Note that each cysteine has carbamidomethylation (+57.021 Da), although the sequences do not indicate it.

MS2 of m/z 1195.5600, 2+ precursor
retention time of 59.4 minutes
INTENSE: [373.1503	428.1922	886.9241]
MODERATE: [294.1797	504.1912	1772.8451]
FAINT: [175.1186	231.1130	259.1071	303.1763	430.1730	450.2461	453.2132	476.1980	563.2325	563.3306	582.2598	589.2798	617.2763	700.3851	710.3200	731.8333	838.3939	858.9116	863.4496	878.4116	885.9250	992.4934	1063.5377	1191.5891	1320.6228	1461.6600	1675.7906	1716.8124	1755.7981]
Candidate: [Gln->pyro-Glu]-QFNMIPPVCEQAEYHLFQR
Match confidence: near certain
Modifications: cyclisation to pyroglutamate on the N-terminus
Elemental formula: C108H156N28O30S2
Error: +3.0 ppm
Share of listed intensity explained: 52%
Backbone bonds with an ion: 14 of 18
From protein: Voltage-gated potassium channel subunit beta-1 (KCNAB1, Q14722)
Taxon: Homo sapiens
Precursor neutral mass: 2389.105 Da
Order not fixed by the main ion series: Q1-F2, P6-C9
Assignments:
y1 175.12
y2 303.18
y3 450.25
y4 563.33
y5 700.39
y6 863.45
y7 992.49
y8 1063.54
y9 1191.59
y10 1320.62
b2 259.11
b3 373.15
b4 504.19
b5 617.28
y11-H2O 2+ 731.83
y14-H2O 2+ 878.41
a2 231.11
a4 476.20
a5 589.28
PPV internal 294.18
EYH internal 430.17

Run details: The sample was taken from Homo sapiens. Proteolysis was carried out with trypsin. Fragmentation method: HCD.